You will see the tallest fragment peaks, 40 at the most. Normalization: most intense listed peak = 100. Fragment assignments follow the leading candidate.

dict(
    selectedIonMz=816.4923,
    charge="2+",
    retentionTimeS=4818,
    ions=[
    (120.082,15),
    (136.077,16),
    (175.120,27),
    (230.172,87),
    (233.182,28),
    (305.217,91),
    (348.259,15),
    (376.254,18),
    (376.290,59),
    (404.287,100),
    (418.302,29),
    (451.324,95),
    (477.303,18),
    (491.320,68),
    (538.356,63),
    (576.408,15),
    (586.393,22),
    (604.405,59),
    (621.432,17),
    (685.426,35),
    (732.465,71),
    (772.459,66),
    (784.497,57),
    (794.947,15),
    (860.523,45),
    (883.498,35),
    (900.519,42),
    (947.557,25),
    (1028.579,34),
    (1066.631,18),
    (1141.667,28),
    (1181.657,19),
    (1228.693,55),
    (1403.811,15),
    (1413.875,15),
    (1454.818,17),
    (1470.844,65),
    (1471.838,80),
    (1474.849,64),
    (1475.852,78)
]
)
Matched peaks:
b1	404.287
y1	451.324
intact tag	305.217
b4	732.465
b2	491.320
y4	772.459
y2	538.356
b3	604.405
a1	376.290
y8	1228.693
b5	860.523
y5	900.519
y5-17	883.498
y3	685.426
y6	1028.579
y7	1141.667
b6	947.557
b3-18	586.393
b8	1181.657
a3	576.408
immonium F	120.082
Hits:
* [+304.2071]-VSLQQSFSK[+304.2071] (confidence 99%)
Molecular formula: C61[13C]14H124N14[15N]4O21; Calculated mass: 1630.9540 Da; Cleavages seen: 8 of 8; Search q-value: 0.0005; Taxon: Mus musculus; Precursor neutral mass: 1630.970 Da; Residues the ladder does not order: none

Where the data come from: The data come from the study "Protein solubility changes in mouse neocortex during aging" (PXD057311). The sample comes from Mus musculus. Recorded for this sample: run type: fraction series; material: neocortex; fraction: basic pH fraction 20. Protease: trypsin. Data were collected with HCD fragmentation on Orbitrap Exploris 480.